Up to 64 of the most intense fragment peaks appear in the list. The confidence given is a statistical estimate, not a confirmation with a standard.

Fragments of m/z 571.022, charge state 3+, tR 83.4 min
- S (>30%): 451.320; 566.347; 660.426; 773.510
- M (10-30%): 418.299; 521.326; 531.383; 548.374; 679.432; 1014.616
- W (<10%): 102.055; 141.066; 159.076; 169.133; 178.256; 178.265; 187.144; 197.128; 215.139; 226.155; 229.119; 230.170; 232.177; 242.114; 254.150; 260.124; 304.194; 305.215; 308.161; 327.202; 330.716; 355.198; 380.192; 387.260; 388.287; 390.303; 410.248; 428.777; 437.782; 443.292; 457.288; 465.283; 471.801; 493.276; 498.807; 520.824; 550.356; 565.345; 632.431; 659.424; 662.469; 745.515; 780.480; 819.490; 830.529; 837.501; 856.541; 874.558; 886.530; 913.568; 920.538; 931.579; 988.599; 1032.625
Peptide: [+304.2071]-LLELTGTIDK[+304.2071]
ID confidence: 99%
Alternatives: nothing close
Modified residues: a TMTpro tag on the N-terminus and a TMTpro tag on K10; Elemental formula: C65[13C]14H137N13[15N]4O23; Monoisotopic mass: 1710.0424 Da; Bond coverage: 9 of 9; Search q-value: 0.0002; Source protein: Translation factor Guf1, mitochondrial (Guf1, Q8C3X4); Measured neutral mass: 1710.044 Da; Order taken from the database: none
Ions assigned:
immonium E: 102.06
int TG-H2O: 141.07
int TG: 159.08
int LT-CO: 187.14
int LT-H2O: 197.13
int LT: 215.14
int ID: 229.12
int TGT-H2O: 242.11
int TGT: 260.12
intact tag: 305.22
a1: 390.30
y5-H2O++: 410.25
b1: 418.30
y1: 451.32
b2: 531.38
precursor-NH3+++: 565.35
y2: 566.35
a3: 632.43
b3: 660.43
y3: 679.43
a4: 745.52
b4: 773.51
y4: 780.48
y5-H2O: 819.49
y5: 837.50
b5-H2O: 856.54
b5: 874.56
b6-H2O: 913.57
y6-H2O: 920.54
b6: 931.58
b7-H2O: 1014.62
b7: 1032.63

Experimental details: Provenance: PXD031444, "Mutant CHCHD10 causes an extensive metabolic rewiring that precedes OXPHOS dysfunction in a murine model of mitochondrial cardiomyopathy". The material is from Mus musculus. Recorded for this sample: material: heart. Digestion protease: trypsin. Fragmentation by HCD; spectra measured on Orbitrap Fusion Lumos.